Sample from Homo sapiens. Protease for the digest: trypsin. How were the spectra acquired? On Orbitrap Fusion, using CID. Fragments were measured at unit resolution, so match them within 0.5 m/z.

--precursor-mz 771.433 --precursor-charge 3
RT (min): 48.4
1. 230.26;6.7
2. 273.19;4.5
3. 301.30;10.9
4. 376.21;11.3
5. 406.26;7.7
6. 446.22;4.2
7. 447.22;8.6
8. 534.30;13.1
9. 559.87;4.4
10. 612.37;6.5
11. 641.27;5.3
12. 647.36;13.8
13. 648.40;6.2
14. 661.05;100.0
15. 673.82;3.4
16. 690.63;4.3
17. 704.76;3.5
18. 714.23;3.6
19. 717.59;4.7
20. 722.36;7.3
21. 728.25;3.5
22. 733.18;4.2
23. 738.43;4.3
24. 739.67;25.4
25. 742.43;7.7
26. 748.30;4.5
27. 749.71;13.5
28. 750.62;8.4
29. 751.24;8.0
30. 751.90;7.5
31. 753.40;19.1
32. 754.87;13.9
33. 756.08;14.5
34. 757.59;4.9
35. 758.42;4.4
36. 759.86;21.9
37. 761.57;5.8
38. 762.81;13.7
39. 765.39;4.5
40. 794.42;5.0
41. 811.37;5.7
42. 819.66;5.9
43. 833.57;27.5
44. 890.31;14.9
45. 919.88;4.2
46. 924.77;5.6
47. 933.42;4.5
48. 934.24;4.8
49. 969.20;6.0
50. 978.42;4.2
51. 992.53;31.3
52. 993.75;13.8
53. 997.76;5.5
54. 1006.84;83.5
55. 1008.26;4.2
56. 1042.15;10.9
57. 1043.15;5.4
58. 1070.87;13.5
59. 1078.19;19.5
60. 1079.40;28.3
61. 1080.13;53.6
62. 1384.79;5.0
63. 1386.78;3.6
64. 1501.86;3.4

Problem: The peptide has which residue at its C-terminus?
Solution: Lysine, i.e. K.

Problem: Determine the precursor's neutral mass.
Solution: 2311.277 Da. Working: subtract the proton mass 1.00728 from the m/z, then multiply by 3.

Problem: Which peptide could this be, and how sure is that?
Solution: [+229.1629]-APSK[+42.0106]RPPISDSEELSAK[+229.1629] (high, 99%)

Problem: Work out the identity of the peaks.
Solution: {"a1+": 273.19, "b1+": 301.30, "y1+": 376.21, "b5++": 406.26, "y2+": 447.22, "y3+": 534.30, "b8++": 559.87, "y4+": 647.36, "y4+ isotope": 648.40, "b10++": 661.05, "y12-H2O++": 742.43, "y12++": 751.90, "b12-H2O++": 759.86, "precursor-H2O+++": 765.39, "b5-NH3+": 794.42, "b5+": 811.37, "b13++": 833.57, "b14++": 890.31, "b15++": 933.42, "b16++": 969.20, "y7+": 992.53, "y16++": 1006.84, "y11-H2O+": 1386.78, "y12+": 1501.86}

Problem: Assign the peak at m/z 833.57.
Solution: m/z 833.57 is labelled b13++, which refers to the first 13 residues (APSKRPPISDSEE), charge 2+.

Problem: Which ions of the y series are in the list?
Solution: y1, y2, y3, y4, y7, y12 and y16.

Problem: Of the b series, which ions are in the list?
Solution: b1, b5, b8, b10, b13, b14, b15 and b16.

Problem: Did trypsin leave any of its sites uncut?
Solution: Count: 0.